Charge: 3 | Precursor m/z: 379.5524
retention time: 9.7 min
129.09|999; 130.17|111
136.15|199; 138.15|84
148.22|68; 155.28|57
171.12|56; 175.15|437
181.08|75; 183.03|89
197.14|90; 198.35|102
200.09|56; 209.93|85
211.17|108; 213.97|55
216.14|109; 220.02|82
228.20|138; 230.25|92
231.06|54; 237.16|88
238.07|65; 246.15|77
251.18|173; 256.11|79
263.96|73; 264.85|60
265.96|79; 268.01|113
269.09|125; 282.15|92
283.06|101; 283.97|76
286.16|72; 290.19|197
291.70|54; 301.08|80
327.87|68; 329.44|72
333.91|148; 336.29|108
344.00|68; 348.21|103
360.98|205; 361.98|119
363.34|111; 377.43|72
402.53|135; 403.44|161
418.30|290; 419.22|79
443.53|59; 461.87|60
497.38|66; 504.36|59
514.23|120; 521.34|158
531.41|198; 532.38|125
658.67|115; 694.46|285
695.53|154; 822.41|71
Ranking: {"SKVQYLKDR": "very likely", "KVSSGFSGVIR": "long shot"}
Modifications: none
Error: +0.4 ppm
Assigned peaks for the first candidate:
imm. Y	136.15
y1	175.15
b2	216.14
y2	290.19
y3	418.30
y3 isotope	419.22
y4	531.41
y5	694.46
y5 isotope	695.53
y6	822.41

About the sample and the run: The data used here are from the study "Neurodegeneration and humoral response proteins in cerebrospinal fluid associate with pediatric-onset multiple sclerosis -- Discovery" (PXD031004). The sample material stems from Homo sapiens. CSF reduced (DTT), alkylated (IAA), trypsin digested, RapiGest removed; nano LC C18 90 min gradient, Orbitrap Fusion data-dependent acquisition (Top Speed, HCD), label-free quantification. Sample details: material: cerebrospinal fluid; time: first demyelinating attack. Proteolytic enzyme: trypsin. The experiment used Orbitrap Fusion as its mass spectrometer. Fragment m/z values are accurate only to about 0.5.